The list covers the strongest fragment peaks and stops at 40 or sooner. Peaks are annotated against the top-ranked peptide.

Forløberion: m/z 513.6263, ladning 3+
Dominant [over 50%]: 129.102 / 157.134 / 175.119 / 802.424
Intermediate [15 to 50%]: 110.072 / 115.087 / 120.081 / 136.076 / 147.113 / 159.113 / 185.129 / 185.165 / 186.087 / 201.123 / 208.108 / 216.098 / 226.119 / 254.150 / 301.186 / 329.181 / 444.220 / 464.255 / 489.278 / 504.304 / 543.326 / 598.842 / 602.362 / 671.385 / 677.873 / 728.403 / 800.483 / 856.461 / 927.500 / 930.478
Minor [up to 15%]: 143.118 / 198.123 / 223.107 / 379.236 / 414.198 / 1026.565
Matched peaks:
157.134	a2+
175.119	y1+
185.129	b2+
216.098	int SAG
254.150	b3-H2O+
329.181	int LSAG
444.220	y4+
464.255	y9++
598.842	y12++
671.385	y6+
677.873	y14++
728.403	y7+
856.461	y8+
927.500	y9+
1026.565	y10+
Match: ALSAGLVAQGVKPGDR, 99%
Modifications: none | Elemental formula: C66H115N21O21 | Precursor mass error: -0.4 ppm | Cleavages seen: 9 of 15 | Precursor neutral mass: 1537.857 Da | Order not fixed by the main ion series: A1-L2, S3-A4, G5-L6, V11-K12, P13-D15

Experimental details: Sample origin: Myxococcus xanthus DK 1622. The sample was digested using trypsin. Acquisition instrument: Q Exactive.